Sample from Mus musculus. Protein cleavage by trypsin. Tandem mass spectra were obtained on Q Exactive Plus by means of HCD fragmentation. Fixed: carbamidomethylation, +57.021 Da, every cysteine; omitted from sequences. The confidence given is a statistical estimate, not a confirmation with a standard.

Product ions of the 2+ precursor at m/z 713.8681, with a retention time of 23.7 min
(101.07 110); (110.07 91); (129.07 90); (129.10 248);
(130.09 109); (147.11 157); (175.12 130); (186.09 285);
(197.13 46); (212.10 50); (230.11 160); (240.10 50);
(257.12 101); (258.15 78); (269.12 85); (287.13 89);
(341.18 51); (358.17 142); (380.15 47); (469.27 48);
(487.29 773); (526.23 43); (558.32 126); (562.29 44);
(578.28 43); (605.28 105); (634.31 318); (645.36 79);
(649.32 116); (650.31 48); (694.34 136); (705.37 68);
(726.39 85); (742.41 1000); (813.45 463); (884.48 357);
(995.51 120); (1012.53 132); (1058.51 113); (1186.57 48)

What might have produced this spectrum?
{"GQTQQAAPSAPGSVK": "very strong, 99%"}

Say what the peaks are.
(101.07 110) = immonium Q; (110.07 91) = none; (129.07 90) = none; (129.10 248) = y1-H2O;
(130.09 109) = y1-NH3; (147.11 157) = y1; (175.12 130) = none; (186.09 285) = b2;
(197.13 46) = none; (212.10 50) = int QT-H2O; (230.11 160) = int QT; (240.10 50) = none;
(257.12 101) = int QQ; (258.15 78) = none; (269.12 85) = b3-H2O; (287.13 89) = b3;
(341.18 51) = int PGSV; (358.17 142) = int QTQ; (380.15 47) = none; (469.27 48) = y5-H2O;
(487.29 773) = y5; (526.23 43) = b5-NH3; (558.32 126) = y6; (562.29 44) = y12-NH3^2;
(578.28 43) = none; (605.28 105) = none; (634.31 318) = none; (645.36 79) = y7;
(649.32 116) = none; (650.31 48) = none; (694.34 136) = none; (705.37 68) = none;
(726.39 85) = none; (742.41 1000) = y8; (813.45 463) = y9; (884.48 357) = y10;
(995.51 120) = y11-NH3; (1012.53 132) = y11; (1058.51 113) = none; (1186.57 48) = none

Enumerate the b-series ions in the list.
b2 and b3.

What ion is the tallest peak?
The ion observed at m/z 742.41 is y8. It represents the last 8 residues (PSAPGSVK), charge 1+.

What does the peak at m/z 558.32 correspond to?
m/z 558.32 is identified as y6, representing the last 6 residues (APGSVK), charge 1+.